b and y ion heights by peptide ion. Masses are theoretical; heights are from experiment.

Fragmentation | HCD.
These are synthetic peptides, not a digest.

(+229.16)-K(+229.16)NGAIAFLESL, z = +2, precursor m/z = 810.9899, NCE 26
- 132.102/2 (y1)
- 219.134/5 (y2)
- 348.177/3 (y3)
- 461.261/3 (y4)
- 471.810/12 (b5++)
- 507.329/22 (b6++)
- 580.863/48 (b7++)
- 587.428/2 (b1)
- 608.329/2 (y5)
- 637.405/56 (b8++)
- 679.366/1 (y6)
- 701.471/2 (b2)
- 701.927/100 (b9++)
- 745.443/50 (b10++)
- 829.530/4 (b4)
- 942.614/5 (b5)
- 1013.651/5 (b6)
- 1160.719/5 (b7)
- 1273.803/3 (b8)
- 1402.846/1 (b9)

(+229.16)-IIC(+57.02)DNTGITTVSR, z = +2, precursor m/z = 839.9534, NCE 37
- 175.119/48 (y1)
- 262.151/11 (y2)
- 343.254/100 (b1)
- 361.219/8 (y3)
- 456.338/40 (b2)
- 462.267/10 (y4)
- 563.315/10 (y5)
- 616.369/15 (b3)
- 676.399/4 (y6)
- 731.396/47 (b4)
- 733.420/18 (y7)
- 834.468/12 (y8)
- 845.439/19 (b5)
- 946.487/12 (b6)
- 948.511/98 (y9)
- 1003.508/48 (b7)
- 1063.538/20 (y10)
- 1116.592/19 (b8)
- 1217.640/4 (b9)
- 1223.568/40 (y11)
- 1318.687/8 (b10)
- 1336.653/60 (y12)
- 1417.756/2 (b11)

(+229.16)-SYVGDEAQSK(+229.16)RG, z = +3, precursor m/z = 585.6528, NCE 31
- 317.202/4 (b1)
- 338.719/1 (y4++)
- 438.267/42 (y6++)
- 480.266/5 (b2)
- 502.788/100 (y7++)
- 579.334/8 (b3)
- 588.812/6 (y9++)
- 636.355/3 (b4)
- 638.346/5 (y10++)
- 719.878/8 (y11++)
- 751.382/45 (b5)
- 762.409/2 (b10++)
- 880.425/15 (b6)
- 951.462/3 (b7)